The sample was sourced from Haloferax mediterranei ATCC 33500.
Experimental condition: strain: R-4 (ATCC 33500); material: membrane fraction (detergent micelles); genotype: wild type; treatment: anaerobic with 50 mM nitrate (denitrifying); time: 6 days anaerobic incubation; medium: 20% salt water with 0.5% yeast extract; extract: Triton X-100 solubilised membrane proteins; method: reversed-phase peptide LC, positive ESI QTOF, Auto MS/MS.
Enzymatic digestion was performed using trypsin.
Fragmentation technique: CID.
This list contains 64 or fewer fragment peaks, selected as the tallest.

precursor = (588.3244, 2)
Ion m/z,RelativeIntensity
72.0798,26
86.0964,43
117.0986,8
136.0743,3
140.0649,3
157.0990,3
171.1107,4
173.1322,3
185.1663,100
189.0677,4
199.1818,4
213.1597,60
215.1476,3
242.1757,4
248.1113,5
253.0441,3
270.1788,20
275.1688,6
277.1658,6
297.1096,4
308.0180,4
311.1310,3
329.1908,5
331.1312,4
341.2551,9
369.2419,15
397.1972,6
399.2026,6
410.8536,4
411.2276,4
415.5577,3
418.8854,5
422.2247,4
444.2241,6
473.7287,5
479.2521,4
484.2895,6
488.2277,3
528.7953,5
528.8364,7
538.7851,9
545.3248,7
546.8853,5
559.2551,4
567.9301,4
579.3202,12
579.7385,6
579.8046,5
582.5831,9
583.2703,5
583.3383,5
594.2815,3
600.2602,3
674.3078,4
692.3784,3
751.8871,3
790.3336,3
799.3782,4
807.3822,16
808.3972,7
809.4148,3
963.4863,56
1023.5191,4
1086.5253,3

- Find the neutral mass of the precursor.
  (m/z − 1.00728) × 2 = 1174.634 Da.

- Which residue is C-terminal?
  Lysine [K].

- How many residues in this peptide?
  It contains 12 residues.

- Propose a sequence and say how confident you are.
  VIGVDVNGFGAK - 0.99

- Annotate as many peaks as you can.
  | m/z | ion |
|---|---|
| 72.0798 | Imm-V |
| 86.0964 | Imm-L/I |
| 171.1107 | int(IG) |
| 185.1663 | a2 |
| 213.1597 | b2 |
| 270.1788 | b3 |
| 275.1688 | y3 |
| 369.2419 | b4 |
| 473.7287 | y10-NH3++ |
| 479.2521 | y5 |
| 538.7851 | y11++ |
| 579.3202 | p-H2O++ |
| 579.8046 | p-NH3++ |
| 583.3383 | b6 |
| 692.3784 | y7 |
| 807.3822 | y8 |
| 963.4863 | y10 |

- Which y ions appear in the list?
  y3, y5, y7, y8, y10 and y11.

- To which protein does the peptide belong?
  Uncharacterized protein (HFX_0389, I3R1L5), residues 66 to 77.

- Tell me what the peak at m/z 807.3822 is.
  Peak m/z 807.3822 -> y8: the last 8 residues (DVNGFGAK), charge 1+.